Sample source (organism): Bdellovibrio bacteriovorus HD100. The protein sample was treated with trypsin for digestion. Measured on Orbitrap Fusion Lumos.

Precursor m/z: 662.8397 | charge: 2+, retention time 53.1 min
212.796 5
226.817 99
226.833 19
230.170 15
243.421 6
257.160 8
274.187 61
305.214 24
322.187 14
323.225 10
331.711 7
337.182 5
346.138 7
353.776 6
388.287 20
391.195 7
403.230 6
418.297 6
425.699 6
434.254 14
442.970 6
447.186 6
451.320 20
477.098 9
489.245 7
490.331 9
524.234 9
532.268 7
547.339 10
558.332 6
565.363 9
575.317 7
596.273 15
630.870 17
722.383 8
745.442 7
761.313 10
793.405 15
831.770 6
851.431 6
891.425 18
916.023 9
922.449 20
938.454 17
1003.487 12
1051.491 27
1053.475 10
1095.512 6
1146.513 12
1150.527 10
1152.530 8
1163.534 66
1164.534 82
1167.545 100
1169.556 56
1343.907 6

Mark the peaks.
y2 +VR	274.19
y3 +E	403.23
y4 +E	532.27
y7 +IDM	891.43
b1 +[+304.2071]-E	434.25
b2 +I	547.34
b4 +DM	793.41
b5 +E	922.45
b6 +E	1051.49
y2-NH3	257.16
y6-NH3	761.31
intact tag	305.21

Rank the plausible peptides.
[+304.2071]-EIDMEEVR
How sure: confident, 99%

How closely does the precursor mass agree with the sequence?
Calculated m/z: 662.8405; error: -1.3 ppm.

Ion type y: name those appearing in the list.
y2, y3, y4 and y7.

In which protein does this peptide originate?
Thioredoxin (trx, Q6MRB6), residues 105 to 112.